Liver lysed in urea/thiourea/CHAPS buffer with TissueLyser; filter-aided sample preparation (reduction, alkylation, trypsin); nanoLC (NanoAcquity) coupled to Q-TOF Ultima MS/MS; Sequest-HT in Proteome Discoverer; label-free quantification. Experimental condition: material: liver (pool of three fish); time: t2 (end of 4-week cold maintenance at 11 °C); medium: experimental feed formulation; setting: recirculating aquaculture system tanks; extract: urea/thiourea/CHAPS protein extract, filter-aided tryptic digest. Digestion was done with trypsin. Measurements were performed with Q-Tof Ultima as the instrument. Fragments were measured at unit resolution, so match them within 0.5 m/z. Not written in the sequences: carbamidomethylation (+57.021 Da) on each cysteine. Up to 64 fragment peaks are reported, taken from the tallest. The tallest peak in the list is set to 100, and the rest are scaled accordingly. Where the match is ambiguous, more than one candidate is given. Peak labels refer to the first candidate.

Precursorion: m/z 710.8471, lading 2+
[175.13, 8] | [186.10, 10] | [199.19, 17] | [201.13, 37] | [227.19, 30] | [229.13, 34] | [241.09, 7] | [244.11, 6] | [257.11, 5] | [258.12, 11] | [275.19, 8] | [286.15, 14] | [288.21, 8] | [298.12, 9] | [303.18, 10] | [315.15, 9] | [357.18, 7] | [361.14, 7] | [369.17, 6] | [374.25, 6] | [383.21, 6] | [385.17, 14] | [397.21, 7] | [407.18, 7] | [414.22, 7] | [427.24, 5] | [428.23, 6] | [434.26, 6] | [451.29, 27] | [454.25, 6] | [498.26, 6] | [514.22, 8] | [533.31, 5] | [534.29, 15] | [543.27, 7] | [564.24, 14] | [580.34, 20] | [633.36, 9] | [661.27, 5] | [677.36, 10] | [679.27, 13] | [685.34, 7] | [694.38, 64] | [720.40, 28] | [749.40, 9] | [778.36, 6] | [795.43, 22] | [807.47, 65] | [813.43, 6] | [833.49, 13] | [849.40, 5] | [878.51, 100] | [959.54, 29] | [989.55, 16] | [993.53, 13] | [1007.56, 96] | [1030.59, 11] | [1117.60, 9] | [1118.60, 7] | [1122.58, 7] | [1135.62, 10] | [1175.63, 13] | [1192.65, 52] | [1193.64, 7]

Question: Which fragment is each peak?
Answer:
878.51,y7
1007.56,y8
807.47,y6
694.38,y5
1192.65,y10
201.13,a2
229.13,b2
451.29,y3
580.34,y4
989.55,y8-H2O
286.15,b3
1175.63,y10-NH3
258.12,a3
677.36,y5-NH3
1135.62,y9
1117.60,y9-H2O
175.13,y1
288.21,y2
543.27,b5
397.21,b4-NH3
414.22,b4
1193.64,y10+i
813.43,a8
434.26,y3-NH3

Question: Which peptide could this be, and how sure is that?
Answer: DLGQEALNEYLR (0.99)

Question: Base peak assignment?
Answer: Identity of m/z 878.51: y7 - the last 7 residues (ALNEYLR), charge 1+.

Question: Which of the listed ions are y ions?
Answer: y1, y2, y3, y4, y5, y6, y7, y8, y9 and y10.

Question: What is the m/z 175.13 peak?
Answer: Ion y1 is the peak at m/z 175.13: the last residue (R), charge 1+.